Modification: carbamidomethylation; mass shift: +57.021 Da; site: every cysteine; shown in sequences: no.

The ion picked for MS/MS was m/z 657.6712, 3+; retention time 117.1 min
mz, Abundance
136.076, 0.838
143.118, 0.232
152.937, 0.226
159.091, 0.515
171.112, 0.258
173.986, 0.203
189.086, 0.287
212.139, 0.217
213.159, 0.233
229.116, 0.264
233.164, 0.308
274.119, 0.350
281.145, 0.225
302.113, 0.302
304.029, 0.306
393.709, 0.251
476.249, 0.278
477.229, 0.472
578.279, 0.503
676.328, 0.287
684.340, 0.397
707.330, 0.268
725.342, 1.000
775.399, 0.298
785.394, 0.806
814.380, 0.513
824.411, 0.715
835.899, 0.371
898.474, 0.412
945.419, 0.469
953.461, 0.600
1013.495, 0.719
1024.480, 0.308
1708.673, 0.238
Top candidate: FLSQPFQVAEVFTGSEGK
How sure: 90%
Other contenders: none
Elemental formula: C91H135N21O28
Calculated mass: 1969.9785 Da
Precursor mass error: +6.7 ppm
Explained intensity: 33%
Backbone bonds with an ion: 7 of 17
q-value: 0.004
Order not shown by the fragments: F1-Q4, P5-V8, G14-K18
Peak labels: 477.23 is y5; 578.28 is y6; 725.34 is y7; 824.41 is y8; 953.46 is y9; 1024.48 is y10; 476.25 is b4; 707.33 is y7-H2O; 233.16 is a2

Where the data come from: The peptides come from proteins digested with trypsin. Peptides were fragmented with HCD and the spectra were recorded on Q Exactive HF.